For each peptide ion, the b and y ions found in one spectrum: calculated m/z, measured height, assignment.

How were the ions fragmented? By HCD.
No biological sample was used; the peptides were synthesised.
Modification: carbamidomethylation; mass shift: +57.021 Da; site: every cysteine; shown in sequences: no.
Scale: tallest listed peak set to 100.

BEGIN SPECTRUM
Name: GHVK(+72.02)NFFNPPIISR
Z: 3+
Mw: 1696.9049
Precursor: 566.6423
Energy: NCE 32
mass/charge  abundance  annotation
175.119  50  y1+
195.088  10  b2+
247.640  1  b4++
293.190  11  y5++
304.661  13  b5++
341.716  65  y6++
375.235  100  y3+
378.195  20  b6++
488.319  13  y4+
494.272  6  b4+
585.372  59  y5+
608.315  35  b5+
682.425  69  y6+
755.383  41  b6+
762.404  4  b13++
796.468  21  y7+
902.452  7  b7+
943.536  3  y8+
1016.495  9  b8+
1113.548  1  b9+
1204.647  2  y10+
END SPECTRUM

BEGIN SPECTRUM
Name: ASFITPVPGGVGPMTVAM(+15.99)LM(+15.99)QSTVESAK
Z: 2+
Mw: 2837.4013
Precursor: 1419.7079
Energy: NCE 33
mass/charge  abundance  annotation
147.113  24  y1+
305.182  47  y3+
306.145  81  b3+
419.229  37  b4+
434.225  57  y4+
520.277  86  b5+
533.293  29  y5+
617.329  30  b6+
634.341  29  y6+
716.398  16  b7+
721.373  27  y7+
849.431  32  y8+
996.467  34  y9+
1062.013  100  y21++
1109.551  22  y10+
1160.073  17  y23++
1256.586  16  y11+
1327.623  50  y12+
END SPECTRUM

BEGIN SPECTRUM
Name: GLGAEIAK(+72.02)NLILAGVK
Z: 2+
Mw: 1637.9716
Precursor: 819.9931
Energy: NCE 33
mass/charge  abundance  annotation
147.113  16  y1+
171.113  21  b2+
228.134  54  b3+
246.181  6  y2+
299.171  18  b4+
303.203  26  y3+
374.240  43  y4+
428.214  27  b5+
487.324  52  y5+
541.298  6  b6+
600.408  26  y6+
606.390  1  y11++
713.492  15  y7+
812.451  3  b8+
827.535  48  y8+
926.494  1  b9+
1027.651  52  y9+
1039.578  4  b10+
1098.688  100  y10+
1152.662  2  b11+
1211.772  44  y11+
1340.815  23  y12+
1411.852  2  y13+
1468.873  8  y14+
END SPECTRUM

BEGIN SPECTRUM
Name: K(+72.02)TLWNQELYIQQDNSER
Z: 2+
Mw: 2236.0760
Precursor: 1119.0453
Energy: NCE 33
mass/charge  abundance  annotation
175.119  56  y1+
302.171  39  b2+
415.255  58  b3+
505.237  46  y4+
601.334  15  b4+
620.263  28  y5+
715.377  18  b5+
748.322  37  y6+
876.381  88  y7+
989.465  69  y8+
1152.528  100  y9+
1265.612  59  y10+
1394.655  69  y11+
1522.713  23  y12+
1636.756  62  y13+
1822.835  22  y14+
END SPECTRUM

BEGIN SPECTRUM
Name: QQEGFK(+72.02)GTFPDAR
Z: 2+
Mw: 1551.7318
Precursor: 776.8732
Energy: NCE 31
mass/charge  abundance  annotation
175.119  30  y1+
246.156  82  y2+
257.124  12  b2+
361.183  3  y3+
424.201  1  b7++
458.236  32  y4+
482.248  4  y8++
555.783  2  y9++
584.293  1  y10++
590.257  5  b5+
605.304  18  y5+
648.815  1  y11++
689.817  2  b12++
706.352  5  y6+
763.373  100  y7+
847.394  1  b7+
948.442  1  b8+
963.489  24  y8+
1110.558  3  y9+
1167.579  15  y10+
1296.622  12  y11+
END SPECTRUM

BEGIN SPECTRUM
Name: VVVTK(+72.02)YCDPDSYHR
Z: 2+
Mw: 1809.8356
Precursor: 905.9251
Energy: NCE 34
mass/charge  abundance  annotation
175.119  15  y1+
199.144  40  b2+
298.213  9  b3+
312.178  9  y2+
399.260  6  b4+
475.241  4  y3+
562.273  33  y4+
599.376  2  b5+
677.300  2  y5+
774.353  100  y6+
889.380  12  y7+
END SPECTRUM